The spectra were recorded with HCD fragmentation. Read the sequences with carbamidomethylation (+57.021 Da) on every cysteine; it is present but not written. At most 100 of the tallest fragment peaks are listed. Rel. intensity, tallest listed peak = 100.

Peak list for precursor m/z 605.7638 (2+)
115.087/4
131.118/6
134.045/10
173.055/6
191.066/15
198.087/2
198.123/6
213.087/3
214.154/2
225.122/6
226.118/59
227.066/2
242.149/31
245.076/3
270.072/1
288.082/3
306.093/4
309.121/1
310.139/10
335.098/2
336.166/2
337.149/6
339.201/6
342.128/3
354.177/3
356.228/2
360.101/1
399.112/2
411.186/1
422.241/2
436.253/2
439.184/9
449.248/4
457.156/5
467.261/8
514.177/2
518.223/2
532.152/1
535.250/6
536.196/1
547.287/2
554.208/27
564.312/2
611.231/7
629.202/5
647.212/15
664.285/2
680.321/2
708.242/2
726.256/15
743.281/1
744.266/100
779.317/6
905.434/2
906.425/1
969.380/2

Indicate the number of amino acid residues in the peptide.
It contains 11 residues.

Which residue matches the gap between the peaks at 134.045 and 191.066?
For a gap of 57.021, the match is glycine (G), with residue mass 57.021.

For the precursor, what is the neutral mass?
Taking the proton mass 1.00728 off the m/z and then multiplying by 2 gives 1209.513 Da.

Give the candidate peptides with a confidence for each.
IQPQPPDEDGD (prob. 99%)

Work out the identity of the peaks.
134.045: y1
173.055: y2-H2O
191.066: y2
198.123: internal QP-CO
213.087: internal PD
214.154: a2
225.122: b2-NH3
226.118: internal QP
227.066: internal DE-H2O
242.149: b2
245.076: internal DE
288.082: y3-H2O
306.093: y3
310.139: internal PPD
339.201: b3
342.128: internal PDE
354.177: internal QPQ
360.101: internal DED
439.184: internal PPDE
449.248: b4-H2O
457.156: internal PDED
467.261: b4
514.177: internal PDEDG
532.152: y5-H2O
535.250: internal PQPPD
547.287: b5-NH3
554.208: internal PPDED
564.312: b5
611.231: internal PPDEDG
629.202: y6-H2O
647.212: y6
726.256: y7-H2O
744.266: y7
905.434: b8
969.380: y9

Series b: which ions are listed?
b2, b3, b4, b5 and b8.

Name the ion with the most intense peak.
At m/z 744.266 the ion is y7, which denotes the last 7 residues (PPDEDGD), charge 1+.